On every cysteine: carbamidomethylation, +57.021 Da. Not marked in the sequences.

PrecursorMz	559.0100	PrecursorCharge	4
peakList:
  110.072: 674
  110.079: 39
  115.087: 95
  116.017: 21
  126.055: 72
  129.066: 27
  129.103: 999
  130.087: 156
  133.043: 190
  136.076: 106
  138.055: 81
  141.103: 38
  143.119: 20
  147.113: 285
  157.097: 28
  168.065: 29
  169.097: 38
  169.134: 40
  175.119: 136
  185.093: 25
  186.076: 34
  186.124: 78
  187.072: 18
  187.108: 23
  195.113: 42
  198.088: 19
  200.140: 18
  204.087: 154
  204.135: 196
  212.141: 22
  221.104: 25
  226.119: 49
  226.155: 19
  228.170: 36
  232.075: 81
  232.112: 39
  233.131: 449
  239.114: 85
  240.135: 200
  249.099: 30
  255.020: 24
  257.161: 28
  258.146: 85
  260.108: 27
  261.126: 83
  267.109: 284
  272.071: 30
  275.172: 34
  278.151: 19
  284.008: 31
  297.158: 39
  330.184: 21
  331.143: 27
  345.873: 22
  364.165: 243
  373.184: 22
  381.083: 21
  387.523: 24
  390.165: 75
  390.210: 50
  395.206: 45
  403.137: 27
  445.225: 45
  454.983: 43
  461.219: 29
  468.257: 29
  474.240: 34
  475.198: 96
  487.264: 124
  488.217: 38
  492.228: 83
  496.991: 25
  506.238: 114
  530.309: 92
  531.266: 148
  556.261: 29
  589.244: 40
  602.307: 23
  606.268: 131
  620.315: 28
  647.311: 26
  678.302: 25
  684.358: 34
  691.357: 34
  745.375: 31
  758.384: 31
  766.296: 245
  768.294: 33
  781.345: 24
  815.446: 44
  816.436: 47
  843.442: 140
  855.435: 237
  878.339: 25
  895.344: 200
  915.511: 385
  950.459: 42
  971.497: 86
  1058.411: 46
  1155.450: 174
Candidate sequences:
- HEKPQACVKPYECNQCGK (0.90)
PTMs: only the fixed ones
Monoisotopic mass: 2231.9874 Da
Precursor error: +10.5 ppm
Cleavages seen: 14 of 17
Measured neutral mass: 2232.011 Da
Order not fixed by the main ion series: H1-E2, P4-Q5, C7-V8
Peaks accounted for: 129.103 -> y1-H2O | 110.072 -> immonium H | 147.113 -> y1 | 267.109 -> b2 | 766.296 -> y6 | 364.165 -> y3 | 895.344 -> y7 | 204.135 -> y2 | 133.043 -> immonium C(cam) | 1155.450 -> y9 | 130.087 -> y1-NH3 | 531.266 -> b9-NH3(2+) | 606.268 -> y5 | 136.076 -> immonium Y | 475.198 -> y4-NH3 | 239.114 -> a2 | 492.228 -> y4 | 186.124 -> y2-H2O | 390.165 -> int PYE | 1058.411 -> y8 | 395.206 -> b3 | 950.459 -> b8 | 589.244 -> y5-NH3 | 297.158 -> int PQA | 691.357 -> b6 | 474.240 -> b4-H2O | 249.099 -> b2-H2O | 620.315 -> b5 | 331.143 -> int ACV | 187.108 -> y2-NH3 | 602.307 -> b5-H2O

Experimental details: Organism(s): Homo sapiens. Sample conditions: strain: HEK293T; material: cells; method: Q Exactive, data-dependent MS/MS. The peptide ions were fragmented by HCD.